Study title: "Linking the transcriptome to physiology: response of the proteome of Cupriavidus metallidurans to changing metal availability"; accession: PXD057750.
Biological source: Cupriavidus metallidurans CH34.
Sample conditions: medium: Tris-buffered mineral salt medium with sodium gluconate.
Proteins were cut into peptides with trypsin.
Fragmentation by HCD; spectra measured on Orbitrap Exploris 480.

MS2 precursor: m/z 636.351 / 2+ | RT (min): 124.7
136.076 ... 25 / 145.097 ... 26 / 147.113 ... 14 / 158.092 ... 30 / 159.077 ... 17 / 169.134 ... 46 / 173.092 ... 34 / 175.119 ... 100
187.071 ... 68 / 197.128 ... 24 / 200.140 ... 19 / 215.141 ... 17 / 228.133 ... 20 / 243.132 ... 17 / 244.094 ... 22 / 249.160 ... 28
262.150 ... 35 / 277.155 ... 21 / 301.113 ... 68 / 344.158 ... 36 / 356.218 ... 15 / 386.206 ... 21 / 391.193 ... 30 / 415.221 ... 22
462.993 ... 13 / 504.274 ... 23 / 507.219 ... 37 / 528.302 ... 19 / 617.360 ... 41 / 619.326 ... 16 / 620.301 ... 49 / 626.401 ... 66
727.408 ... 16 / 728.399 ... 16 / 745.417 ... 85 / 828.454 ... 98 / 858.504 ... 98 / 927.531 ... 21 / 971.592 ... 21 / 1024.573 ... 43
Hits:
* GENLLQLLESR, 99%
Molecular formula: C54H94N16O19 | Cleavages seen: 9 of 10 | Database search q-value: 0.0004 | Protein match: Small ribosomal subunit protein uS4 (rpsD, Q1LI62) | Location: 88-98 | Precursor neutral mass: 1270.687 Da
Labelled peaks:
136.076 ... 25 "n/a" / 145.097 ... 26 "n/a" / 147.113 ... 14 "n/a" / 158.092 ... 30 "y1-NH3" / 159.077 ... 17 "a2" / 169.134 ... 46 "n/a" / 173.092 ... 34 "n/a" / 175.119 ... 100 "y1"
187.071 ... 68 "b2" / 197.128 ... 24 "n/a" / 200.140 ... 19 "int(NL-CO)" / 215.141 ... 17 "n/a" / 228.133 ... 20 "int(NL)" / 243.132 ... 17 "int(LE)" / 244.094 ... 22 "int(EN)" / 249.160 ... 28 "n/a"
262.150 ... 35 "y2" / 277.155 ... 21 "n/a" / 301.113 ... 68 "b3" / 344.158 ... 36 "n/a" / 356.218 ... 15 "int(LLE)" / 386.206 ... 21 "n/a" / 391.193 ... 30 "y3" / 415.221 ... 22 "n/a"
462.993 ... 13 "n/a" / 504.274 ... 23 "y4" / 507.219 ... 37 "n/a" / 528.302 ... 19 "n/a" / 617.360 ... 41 "y5" / 619.326 ... 16 "n/a" / 620.301 ... 49 "n/a" / 626.401 ... 66 "n/a"
727.408 ... 16 "y6-H2O" / 728.399 ... 16 "y6-NH3" / 745.417 ... 85 "y6" / 828.454 ... 98 "n/a" / 858.504 ... 98 "y7" / 927.531 ... 21 "n/a" / 971.592 ... 21 "y8" / 1024.573 ... 43 "n/a"